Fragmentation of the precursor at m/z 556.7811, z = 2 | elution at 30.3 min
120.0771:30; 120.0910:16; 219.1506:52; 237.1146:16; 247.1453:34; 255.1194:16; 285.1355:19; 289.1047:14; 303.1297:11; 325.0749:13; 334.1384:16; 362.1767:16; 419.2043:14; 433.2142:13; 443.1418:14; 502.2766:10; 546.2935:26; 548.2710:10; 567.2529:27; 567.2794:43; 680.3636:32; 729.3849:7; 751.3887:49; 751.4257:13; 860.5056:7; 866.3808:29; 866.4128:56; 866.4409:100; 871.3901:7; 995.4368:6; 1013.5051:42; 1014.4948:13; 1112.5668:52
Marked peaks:
m/z 567.2794: y4
m/z 680.3636: y5 +I
m/z 751.3887: y6 +A
m/z 866.4128: y7 +D
m/z 1013.5051: y8 +F
m/z 247.1453: b2 +VF
m/z 362.1767: b3 +D
m/z 433.2142: b4 +A
m/z 546.2935: b5 +I
m/z 419.2043: y3-NH3
m/z 219.1506: a2
m/z 548.2710: prec-NH3(2+)
m/z 1112.5668: prec
Proposed peptide: VFDAIMNFR - 0.99
Modifications: none; Elemental formula: C51H77N13O13S; Precursor mass error: -0.7 ppm; Bonds covered: 5 of 8; Protein match: Elongation factor 2 (Eef2, P58252); Protein positions: 300-308; Protein's organism: Mus musculus; Order not fixed by the main ion series: M6-R9

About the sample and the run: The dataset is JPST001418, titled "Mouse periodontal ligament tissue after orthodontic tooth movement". Biological source: Mus musculus. The study profiles the extracellular matrix proteome of mouse molar periodontal ligament and how it changes under mechanical loading. Orthodontic tooth movement was induced with a coil spring for 14 days, the contralateral molar served as control, and the mesial (compression) and distal (tension) sides of the ligament were laser-microdissected and analysed separately. Experimental condition: strain: C57BL/6J; material: periodontal ligament, distal side (tension); treatment: none (contralateral control molar); time: 14 days. Enzymatic digestion was performed using trypsin. The instrument was TripleTOF 5600.